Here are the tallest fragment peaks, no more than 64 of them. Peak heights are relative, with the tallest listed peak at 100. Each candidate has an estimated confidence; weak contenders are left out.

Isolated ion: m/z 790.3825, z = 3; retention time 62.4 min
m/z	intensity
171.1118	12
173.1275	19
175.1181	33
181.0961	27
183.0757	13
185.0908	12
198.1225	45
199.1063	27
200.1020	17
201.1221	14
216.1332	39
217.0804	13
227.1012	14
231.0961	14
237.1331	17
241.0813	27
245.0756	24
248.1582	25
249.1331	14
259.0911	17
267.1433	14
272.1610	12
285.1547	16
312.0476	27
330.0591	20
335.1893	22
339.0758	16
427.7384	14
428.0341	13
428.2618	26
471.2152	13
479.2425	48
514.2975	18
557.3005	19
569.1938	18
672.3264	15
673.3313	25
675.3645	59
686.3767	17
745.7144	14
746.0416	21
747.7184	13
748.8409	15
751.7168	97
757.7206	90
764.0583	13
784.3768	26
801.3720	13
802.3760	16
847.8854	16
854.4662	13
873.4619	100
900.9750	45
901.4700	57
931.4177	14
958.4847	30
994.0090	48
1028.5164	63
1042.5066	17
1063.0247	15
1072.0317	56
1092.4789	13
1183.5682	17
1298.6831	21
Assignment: KSS[+79.9663]ADSTSARPSQIPTPVGSSTK
Probability correct: 90%
Lower-ranked matches: KS[+79.9663]SADSTSARPSQIPTPVGSSTK (confidence 5%)
PTMs: phosphorylation on S3 | Molecular formula: C94H162N29O40P | Theoretical neutral mass: 2368.1271 Da | Mass error: -0.6 ppm | Intensity explained: 54% | Source protein: Adenomatous polyposis coli protein (Apc, P70478) | Residues: 2791-2813 | Neutral mass: 2368.126 Da
Matched peaks under the best match:
y2: 248.16
y3: 335.19
y5: 479.24
y7: 675.36
y9: 873.46
y13: 1298.68
y18^2: 900.98
y19^2: 958.48
y20^2: 994.01
b2: 216.13
b5: 569.19
b14^2: 748.84
b16^2: 847.89
y21-98^2: 1028.52
y22-98^2: 1072.03
b2-18: 198.12
b2-17: 199.11
b3-98: 285.15
b5-98: 471.22
b22-98^2: 1063.02
parent-98^3: 757.72
parent-18^3: 784.38
PS internal: 185.09
y18^2 M+1: 901.47

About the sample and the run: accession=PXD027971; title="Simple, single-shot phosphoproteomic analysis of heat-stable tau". The study's record names Macaca mulatta and Rattus norvegicus. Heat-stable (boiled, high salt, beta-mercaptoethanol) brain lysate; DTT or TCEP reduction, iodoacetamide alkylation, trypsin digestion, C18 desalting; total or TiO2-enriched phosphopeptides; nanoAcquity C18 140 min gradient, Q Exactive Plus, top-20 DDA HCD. Enzymatic digestion was performed using trypsin.